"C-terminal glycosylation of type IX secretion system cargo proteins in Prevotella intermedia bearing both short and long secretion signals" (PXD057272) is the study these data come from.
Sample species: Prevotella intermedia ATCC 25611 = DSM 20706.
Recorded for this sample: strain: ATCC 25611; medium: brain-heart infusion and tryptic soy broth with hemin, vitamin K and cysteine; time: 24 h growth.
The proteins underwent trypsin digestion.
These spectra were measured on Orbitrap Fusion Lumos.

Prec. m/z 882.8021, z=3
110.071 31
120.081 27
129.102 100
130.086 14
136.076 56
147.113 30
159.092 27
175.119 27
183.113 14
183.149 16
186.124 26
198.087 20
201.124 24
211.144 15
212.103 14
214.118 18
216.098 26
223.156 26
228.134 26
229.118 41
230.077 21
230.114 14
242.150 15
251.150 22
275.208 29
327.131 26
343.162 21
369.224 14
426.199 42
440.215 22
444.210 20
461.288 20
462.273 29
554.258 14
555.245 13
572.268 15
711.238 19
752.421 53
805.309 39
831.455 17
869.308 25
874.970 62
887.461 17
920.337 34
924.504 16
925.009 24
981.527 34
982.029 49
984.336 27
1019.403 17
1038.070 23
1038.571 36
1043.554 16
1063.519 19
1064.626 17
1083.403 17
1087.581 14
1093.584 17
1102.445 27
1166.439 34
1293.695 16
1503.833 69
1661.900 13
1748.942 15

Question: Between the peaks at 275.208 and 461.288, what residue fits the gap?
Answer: That is a gap of 186.080, so it matches tryptophan (W) (residue mass 186.079).

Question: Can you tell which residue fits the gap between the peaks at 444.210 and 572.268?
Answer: The distance between the peaks is 128.058, which fits the residue mass of glutamine (Q), 128.059.

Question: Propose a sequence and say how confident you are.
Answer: {"LDNTQLNVSGTPLNDKLNTFWKK": 0.99}

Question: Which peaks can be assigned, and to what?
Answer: 120.081 -> imm F | 129.102 -> y1-H2O | 130.086 -> y1-NH3 | 147.113 -> y1 | 159.092 -> imm W | 183.149 -> internal PL-CO | 186.124 -> internal NV-CO | 198.087 -> internal NT-H2O | 201.124 -> a2 | 211.144 -> internal PL | 212.103 -> internal TQ-H2O | 214.118 -> internal NV | 216.098 -> internal NT | 228.134 -> internal LN | 229.118 -> b2 | 230.077 -> internal DN | 230.114 -> internal TQ | 242.150 -> internal QL | 275.208 -> y2 | 343.162 -> b3 | 426.199 -> b4-H2O | 440.215 -> internal PLND | 444.210 -> b4 | 461.288 -> y3 | 554.258 -> b5-H2O | 555.245 -> b5-NH3 | 572.268 -> b5 | 752.421 -> y12(2+) | 831.455 -> y14(2+) | 874.970 -> y15(2+) | 924.504 -> y16(2+) | 925.009 -> y16(2+) M+1 | 981.527 -> y17(2+) | 982.029 -> y17(2+) M+1 | 1038.070 -> y18(2+) | 1038.571 -> y18(2+) M+1 | 1064.626 -> y8 | 1093.584 -> y19-NH3(2+) | 1293.695 -> y10 | 1503.833 -> y12 | 1661.900 -> y14 | 1748.942 -> y15

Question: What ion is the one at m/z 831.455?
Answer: The signal at m/z 831.455 is annotated y14(2+): the last 14 residues (GTPLNDKLNTFWKK), charge 2+.